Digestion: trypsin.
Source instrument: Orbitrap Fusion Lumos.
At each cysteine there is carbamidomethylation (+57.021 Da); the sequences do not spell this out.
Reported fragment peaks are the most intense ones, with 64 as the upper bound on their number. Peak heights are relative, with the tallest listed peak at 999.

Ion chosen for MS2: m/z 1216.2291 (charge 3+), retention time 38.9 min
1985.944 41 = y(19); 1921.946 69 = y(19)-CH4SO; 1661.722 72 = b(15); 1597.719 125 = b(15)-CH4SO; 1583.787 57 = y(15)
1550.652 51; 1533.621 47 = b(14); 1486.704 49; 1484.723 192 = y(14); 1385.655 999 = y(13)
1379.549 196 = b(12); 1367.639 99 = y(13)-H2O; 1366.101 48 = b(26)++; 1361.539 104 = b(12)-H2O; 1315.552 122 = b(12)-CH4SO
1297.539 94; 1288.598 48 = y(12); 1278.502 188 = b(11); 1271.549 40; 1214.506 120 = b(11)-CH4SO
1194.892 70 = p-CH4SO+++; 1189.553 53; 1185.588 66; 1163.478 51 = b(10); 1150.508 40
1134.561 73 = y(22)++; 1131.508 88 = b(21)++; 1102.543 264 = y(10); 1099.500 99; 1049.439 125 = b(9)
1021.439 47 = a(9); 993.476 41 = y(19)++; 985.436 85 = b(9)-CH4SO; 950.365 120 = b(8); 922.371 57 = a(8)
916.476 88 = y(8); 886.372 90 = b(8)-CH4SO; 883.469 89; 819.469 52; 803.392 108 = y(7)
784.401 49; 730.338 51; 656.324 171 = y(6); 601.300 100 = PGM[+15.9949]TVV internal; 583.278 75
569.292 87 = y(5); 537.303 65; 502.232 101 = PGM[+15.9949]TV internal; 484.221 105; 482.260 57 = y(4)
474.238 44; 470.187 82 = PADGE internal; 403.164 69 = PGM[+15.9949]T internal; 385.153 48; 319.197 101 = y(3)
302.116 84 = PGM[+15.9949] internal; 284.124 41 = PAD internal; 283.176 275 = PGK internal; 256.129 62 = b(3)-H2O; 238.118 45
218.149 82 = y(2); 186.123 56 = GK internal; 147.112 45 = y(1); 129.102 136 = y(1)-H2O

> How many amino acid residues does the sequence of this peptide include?
Number of residues: 34.

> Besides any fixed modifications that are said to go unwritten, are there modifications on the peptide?
Yes, the peptide is modified: oxidation on M5 and oxidation on M18.

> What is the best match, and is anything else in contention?
SSVNM[+15.9949]YDHVNDTPGKPGM[+15.9949]TVVPADGELFSSYTAK
Match confidence: 0.99
Could also be: none close